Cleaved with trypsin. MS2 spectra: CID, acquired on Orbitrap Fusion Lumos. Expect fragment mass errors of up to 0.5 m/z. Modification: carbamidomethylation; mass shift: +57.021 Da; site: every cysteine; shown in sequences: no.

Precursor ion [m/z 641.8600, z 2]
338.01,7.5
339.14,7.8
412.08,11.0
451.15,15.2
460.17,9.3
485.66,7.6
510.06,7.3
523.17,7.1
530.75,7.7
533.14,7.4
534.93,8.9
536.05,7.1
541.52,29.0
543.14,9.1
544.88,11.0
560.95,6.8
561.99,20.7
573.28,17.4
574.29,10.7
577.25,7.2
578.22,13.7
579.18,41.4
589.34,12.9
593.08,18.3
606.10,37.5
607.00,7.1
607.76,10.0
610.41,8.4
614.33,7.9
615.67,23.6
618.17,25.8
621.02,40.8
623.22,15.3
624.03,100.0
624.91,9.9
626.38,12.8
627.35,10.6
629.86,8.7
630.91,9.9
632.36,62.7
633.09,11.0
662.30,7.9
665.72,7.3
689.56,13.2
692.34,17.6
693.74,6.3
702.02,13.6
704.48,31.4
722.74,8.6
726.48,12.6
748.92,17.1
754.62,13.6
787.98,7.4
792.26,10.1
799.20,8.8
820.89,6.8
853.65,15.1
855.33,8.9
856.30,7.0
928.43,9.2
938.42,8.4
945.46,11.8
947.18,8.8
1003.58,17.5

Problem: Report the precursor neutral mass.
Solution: 1281.705 Da, found by subtracting 1.00728 from the m/z and multiplying the difference by 2.

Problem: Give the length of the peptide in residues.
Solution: The peptide is 10 residues long.

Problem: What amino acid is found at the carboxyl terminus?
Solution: Arginine [R].

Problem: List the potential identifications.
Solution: SILNYLQLYR - almost certain, 99%

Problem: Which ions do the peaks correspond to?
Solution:
y2 +YR	338.01
y3 +L	451.15
y4 +Q	579.18
y5 +L	692.34
y6 +Y	855.33
b6	704.48
b8 +QL	945.46
b5-H2O	573.28
b8-NH3	928.43
parent-H2O^2+	632.36